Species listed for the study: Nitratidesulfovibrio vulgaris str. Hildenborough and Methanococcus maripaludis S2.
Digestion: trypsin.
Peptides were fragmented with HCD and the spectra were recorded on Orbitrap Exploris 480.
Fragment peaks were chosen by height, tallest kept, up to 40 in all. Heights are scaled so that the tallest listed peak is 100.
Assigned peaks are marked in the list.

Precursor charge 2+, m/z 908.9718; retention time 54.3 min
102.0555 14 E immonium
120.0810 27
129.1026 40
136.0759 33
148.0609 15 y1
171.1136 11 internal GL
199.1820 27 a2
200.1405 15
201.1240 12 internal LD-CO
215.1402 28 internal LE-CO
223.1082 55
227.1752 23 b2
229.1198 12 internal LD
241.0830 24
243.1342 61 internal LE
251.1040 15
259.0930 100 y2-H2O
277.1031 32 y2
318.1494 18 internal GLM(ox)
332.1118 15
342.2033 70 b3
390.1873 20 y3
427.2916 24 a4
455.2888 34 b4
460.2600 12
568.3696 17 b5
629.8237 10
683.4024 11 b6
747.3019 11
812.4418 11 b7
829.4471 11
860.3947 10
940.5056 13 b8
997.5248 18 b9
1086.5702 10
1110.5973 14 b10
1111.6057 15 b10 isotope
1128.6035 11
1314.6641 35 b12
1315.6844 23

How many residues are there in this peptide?
Residues: 16.

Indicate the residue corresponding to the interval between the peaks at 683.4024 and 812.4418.
The spacing of 129.0394 matches glutamate (E), whose residue mass is 129.0426.

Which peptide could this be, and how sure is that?
LLDILDEQGLM(ox)GLLEE
Reliability: 0.99

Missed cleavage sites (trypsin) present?
None.

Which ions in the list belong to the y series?
y1, y2 and y3.

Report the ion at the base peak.
m/z 259.0930 is identified as y2-H2O, representing the last 2 residues (EE), charge 1+ after loss of water.